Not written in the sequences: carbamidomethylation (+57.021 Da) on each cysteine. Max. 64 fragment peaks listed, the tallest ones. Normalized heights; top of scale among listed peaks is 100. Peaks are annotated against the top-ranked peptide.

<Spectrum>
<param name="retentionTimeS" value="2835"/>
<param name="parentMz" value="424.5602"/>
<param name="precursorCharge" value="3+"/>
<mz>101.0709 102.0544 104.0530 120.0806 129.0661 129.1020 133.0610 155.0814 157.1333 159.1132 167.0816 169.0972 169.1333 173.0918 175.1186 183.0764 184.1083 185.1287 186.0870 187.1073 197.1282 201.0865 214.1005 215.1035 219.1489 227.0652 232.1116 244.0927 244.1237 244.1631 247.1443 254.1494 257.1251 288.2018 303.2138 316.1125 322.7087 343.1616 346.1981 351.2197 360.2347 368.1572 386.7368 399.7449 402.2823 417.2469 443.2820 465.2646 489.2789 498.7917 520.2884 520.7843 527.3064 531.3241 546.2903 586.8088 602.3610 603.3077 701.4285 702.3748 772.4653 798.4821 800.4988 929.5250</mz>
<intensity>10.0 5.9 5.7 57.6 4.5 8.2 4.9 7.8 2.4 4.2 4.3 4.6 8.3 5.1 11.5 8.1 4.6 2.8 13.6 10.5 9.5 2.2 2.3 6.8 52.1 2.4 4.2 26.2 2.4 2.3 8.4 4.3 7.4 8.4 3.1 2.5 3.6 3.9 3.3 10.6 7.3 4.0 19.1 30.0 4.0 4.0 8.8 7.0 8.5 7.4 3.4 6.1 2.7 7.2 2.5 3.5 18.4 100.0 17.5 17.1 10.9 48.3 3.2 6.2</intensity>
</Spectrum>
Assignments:
101.0709	imm(Q)
102.0544	imm(E)
104.0530	imm(M)
175.1186	y1
187.1073	a2
215.1035	b2
303.2138	y2
343.1616	b3
351.2197	y6++
360.2347	y3
399.7449	y7++
465.2646	y8++
489.2789	y4
520.2884	y9-H2O++
520.7843	y9-NH3++
586.8088	y10++
602.3610	y5
701.4285	y6
798.4821	y7
929.5250	y8
Putative peptide: VDQMPVLEGKR
Estimated confidence: 90%
Modified residues: none; Calculated monoisotopic mass: 1270.6704 Da; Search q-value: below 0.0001
Probably mixed in: FVGEEIR (2+, m/z 425.23): b2 247.1443, y2 288.2018, y3 417.2469, y4 546.2903, y5 603.3077, y6 702.3748

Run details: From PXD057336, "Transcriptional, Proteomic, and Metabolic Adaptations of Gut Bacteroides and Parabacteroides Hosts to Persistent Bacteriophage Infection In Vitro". The digesting enzyme was trypsin. Instrument = Orbitrap Exploris 480; fragmentation = HCD.